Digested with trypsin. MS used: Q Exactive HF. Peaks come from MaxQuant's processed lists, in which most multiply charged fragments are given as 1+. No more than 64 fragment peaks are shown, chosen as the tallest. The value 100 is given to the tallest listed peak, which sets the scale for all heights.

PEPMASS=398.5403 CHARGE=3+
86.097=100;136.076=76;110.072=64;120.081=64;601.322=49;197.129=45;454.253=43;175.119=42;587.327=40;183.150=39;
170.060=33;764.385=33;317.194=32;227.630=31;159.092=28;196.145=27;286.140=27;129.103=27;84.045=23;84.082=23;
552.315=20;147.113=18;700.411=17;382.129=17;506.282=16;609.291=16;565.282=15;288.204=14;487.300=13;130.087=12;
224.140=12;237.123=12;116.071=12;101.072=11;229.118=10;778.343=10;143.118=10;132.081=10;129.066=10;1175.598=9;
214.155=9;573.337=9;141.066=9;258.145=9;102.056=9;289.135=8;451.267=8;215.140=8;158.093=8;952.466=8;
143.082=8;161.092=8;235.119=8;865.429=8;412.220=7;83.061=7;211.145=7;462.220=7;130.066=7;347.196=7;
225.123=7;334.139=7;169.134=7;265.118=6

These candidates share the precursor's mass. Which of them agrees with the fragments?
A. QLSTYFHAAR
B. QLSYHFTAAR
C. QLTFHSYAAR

A, namely QLSTYFHAAR. How many b and y ions does each candidate match? 8 for A, 4 for B and 3 for C.

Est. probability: 99%
Peak annotations: y1 +R 175.12, y3 +AA 317.19, y4 +H 454.25, y4^2 227.63, y5 +F 601.32, y6 +Y 764.39, y7 +T 865.43, y8 +S 952.47, y1-17 158.09, b2-18 224.14, b2-17 225.12, b4-18 412.22, a1 101.07, a2 214.16, internal-AA 143.08, internal-TY-28 237.12, internal-TY 265.12, imm(Q-17) 84.05, imm(L/I) 86.10, imm(H) 110.07, imm(F) 120.08, imm(Y) 136.08